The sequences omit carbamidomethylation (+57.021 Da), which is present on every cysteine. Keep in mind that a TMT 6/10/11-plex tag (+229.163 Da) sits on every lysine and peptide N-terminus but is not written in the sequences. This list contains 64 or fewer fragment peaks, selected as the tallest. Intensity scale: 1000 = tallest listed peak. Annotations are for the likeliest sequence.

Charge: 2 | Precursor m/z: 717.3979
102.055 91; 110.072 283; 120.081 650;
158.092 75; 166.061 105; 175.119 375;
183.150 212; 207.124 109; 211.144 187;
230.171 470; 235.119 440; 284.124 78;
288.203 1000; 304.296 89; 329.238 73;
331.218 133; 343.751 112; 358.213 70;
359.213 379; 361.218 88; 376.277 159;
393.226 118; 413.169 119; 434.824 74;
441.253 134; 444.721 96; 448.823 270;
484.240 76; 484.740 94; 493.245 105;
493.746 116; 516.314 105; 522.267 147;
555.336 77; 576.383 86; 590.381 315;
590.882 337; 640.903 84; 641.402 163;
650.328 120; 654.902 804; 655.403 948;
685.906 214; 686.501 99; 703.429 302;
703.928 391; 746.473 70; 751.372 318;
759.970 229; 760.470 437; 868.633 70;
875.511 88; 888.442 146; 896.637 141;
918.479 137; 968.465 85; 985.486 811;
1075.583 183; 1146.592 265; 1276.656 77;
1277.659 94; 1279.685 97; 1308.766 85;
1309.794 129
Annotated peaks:
ion	m/z
y1 +R	175.12
y2 +I	288.20
y4 +LD	516.31
y9	1075.58
b1 +E	359.21
b3 +PV	555.34
b6 +TFD	918.48
b8 +LD	1146.59
y1-NH3	158.09
a1	331.22
immonium E	102.06
immonium F	120.08
intact tag	230.17
Top candidate: EPVTFDLDIR [98%]
Elemental formula: C62[13C]4H105N14[15N]O20
Precursor error: +3.3 ppm
Bonds covered: 5 of 9
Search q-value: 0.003
Precursor neutral mass: 1432.781 Da
Stretches of unproven order: P2-V3, T4-D6, L7-D8

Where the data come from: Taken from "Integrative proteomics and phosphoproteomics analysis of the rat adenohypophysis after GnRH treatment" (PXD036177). Taxon: Rattus norvegicus. Recorded for this sample: material: adenohypophysis; multiplexed conditions: negative control and GnRH (gonadorelin) treated. Proteins were cut into peptides with trypsin. MS instrument: Q Exactive HF | fragmentation: HCD.